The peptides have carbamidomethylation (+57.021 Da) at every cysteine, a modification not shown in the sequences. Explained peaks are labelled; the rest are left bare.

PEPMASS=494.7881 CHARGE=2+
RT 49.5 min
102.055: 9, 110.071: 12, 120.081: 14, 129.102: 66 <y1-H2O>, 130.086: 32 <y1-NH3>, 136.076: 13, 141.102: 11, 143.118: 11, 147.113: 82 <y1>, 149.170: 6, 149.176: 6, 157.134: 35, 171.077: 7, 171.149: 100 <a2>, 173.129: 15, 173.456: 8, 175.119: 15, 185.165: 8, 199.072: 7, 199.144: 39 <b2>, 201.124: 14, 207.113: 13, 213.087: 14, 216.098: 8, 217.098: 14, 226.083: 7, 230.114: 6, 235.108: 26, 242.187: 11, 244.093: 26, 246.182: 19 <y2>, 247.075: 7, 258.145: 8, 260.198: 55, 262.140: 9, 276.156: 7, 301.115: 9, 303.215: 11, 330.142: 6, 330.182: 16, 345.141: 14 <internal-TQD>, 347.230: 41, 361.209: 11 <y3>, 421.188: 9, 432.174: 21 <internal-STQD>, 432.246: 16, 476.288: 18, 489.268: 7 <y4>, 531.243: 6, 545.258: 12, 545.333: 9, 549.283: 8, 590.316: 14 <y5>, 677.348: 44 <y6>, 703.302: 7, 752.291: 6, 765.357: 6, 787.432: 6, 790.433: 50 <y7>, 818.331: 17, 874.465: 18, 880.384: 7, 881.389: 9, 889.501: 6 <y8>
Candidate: VVISTQDVK
Estimated probability: 99%
Next best: none
Elemental formula: C43H77N11O15; Theoretical neutral mass: 987.5601 Da; Error: +1.6 ppm; Cleavages seen: 8 of 8; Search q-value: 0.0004; Taxon: Fusobacterium nucleatum; Order taken from the database: none
Likely interfering peptide: ISNQLGIDK, 2+, precursor 494.28. Ions: b2 201.124, y2 262.140, y4 432.246, y5 545.333, y7 787.432, y8 874.465

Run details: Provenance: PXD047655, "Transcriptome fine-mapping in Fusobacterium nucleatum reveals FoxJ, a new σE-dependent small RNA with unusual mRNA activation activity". The sample analysed here came from Fusobacterium nucleatum subsp. nucleatum ATCC 23726. For digestion, trypsin was used. Spectra from Orbitrap Fusion, fragmentation method HCD.